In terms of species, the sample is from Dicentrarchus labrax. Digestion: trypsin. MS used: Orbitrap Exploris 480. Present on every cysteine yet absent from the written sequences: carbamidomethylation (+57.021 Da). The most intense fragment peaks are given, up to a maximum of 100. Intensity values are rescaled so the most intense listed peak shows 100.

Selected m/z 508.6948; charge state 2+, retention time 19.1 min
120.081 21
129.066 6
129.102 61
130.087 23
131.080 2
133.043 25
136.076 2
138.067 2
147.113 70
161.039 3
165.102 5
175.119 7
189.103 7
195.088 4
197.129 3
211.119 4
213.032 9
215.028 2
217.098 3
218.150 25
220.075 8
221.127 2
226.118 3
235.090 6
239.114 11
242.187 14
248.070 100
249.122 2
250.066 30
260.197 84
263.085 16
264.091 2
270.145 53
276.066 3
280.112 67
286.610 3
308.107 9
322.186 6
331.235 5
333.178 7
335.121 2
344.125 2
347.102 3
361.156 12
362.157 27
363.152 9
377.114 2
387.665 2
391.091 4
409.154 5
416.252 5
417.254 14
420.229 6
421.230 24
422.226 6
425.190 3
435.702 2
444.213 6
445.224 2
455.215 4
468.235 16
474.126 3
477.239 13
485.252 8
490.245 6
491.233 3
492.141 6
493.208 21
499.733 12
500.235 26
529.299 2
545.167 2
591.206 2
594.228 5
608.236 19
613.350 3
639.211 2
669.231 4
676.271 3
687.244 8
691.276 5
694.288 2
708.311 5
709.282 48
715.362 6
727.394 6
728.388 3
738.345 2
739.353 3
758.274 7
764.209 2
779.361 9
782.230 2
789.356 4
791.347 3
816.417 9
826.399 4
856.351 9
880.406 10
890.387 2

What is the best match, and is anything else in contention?
CFTN[+0.9840]CDAK
P(correct): 99%

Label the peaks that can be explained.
[(147.113, "y1+"), (280.112, "a2+"), (129.102, "y1-H2O+"), (709.282, "y6+"), (133.043, "a1+"), (218.150, "y2+"), (130.087, "y1-NH3+"), (120.081, "immonium F"), (493.208, "y4+"), (608.236, "y5+"), (308.107, "b2+"), (856.351, "y7+"), (333.178, "y3+"), (492.141, "int TN[+0.9840]CD"), (409.154, "b3+"), (691.276, "y6-H2O+"), (391.091, "int N[+0.9840]CD"), (347.102, "int CDA"), (591.206, "y5-NH3+"), (377.114, "int TN[+0.9840]C")]

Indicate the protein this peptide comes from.
EGF-like domain-containing protein (LOC127374539, A0A8C4H5Z3), residues 380 to 387.

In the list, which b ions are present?
b2 and b3.

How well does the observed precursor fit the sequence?
Against the calculated m/z of 508.6942, the error is +1.1 ppm.

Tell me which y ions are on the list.
y1, y2, y3, y4, y5, y6 and y7.